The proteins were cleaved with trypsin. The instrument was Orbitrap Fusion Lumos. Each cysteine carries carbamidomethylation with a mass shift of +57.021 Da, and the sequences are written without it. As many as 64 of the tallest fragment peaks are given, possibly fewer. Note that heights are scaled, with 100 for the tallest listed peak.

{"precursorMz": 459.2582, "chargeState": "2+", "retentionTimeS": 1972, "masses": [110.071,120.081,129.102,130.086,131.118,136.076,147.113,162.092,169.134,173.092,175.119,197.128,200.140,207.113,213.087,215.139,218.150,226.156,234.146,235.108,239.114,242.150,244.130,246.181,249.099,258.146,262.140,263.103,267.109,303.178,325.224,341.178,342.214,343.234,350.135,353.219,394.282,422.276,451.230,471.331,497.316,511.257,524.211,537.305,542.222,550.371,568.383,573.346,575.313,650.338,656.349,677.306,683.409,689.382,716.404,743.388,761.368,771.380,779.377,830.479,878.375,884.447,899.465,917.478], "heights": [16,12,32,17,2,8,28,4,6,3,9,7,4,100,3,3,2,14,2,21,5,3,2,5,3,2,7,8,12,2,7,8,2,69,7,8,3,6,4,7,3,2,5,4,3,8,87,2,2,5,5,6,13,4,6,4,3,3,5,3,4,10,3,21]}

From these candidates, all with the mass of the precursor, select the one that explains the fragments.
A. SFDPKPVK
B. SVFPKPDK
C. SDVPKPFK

A. b and y ions matched: 9 for A, 3 for B and 2 for C.

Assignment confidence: 99%
Assignments:
Imm-F: 120.081
y1-18: 129.102
y1-17: 130.086
y1: 147.113
int PV-28: 169.134
int PV: 197.128
a2: 207.113
int DP: 213.087
int PK: 226.156
b2: 235.108
y2: 246.181
int FD: 263.103
y3-18: 325.224
y3: 343.234
b3: 350.135
int PKPV: 422.276
y4: 471.331
y5: 568.383
y6: 683.409
y7: 830.479